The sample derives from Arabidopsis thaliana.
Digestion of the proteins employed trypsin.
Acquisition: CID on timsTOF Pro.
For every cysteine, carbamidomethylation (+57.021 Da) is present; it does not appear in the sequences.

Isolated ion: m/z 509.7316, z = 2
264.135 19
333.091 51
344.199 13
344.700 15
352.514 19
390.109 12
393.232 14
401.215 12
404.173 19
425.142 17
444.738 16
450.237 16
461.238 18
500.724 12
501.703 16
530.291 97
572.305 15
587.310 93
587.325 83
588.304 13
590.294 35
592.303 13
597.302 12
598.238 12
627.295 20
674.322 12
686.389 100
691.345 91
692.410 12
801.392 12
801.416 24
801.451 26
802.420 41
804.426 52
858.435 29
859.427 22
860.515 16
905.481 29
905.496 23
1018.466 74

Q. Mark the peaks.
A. 333.091 (b3); 393.232 (y3); 401.215 (y7^2); 500.724 (precursor-H2O^2); 530.291 (y4); 587.310 (y5); 686.389 (y6); 801.416 (y7); 858.435 (y8); 1018.466 (precursor)

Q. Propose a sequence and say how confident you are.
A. CGDVGHFAR
Match probability: 0.99

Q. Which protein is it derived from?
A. Cold shock protein 1 (CSP1, O65639), residues 203 to 211; it is shared, with other genes numbering 9.

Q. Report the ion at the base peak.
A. The signal at m/z 686.389 is annotated y6: the last 6 residues (VGHFAR), charge 1+.

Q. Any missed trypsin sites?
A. None present.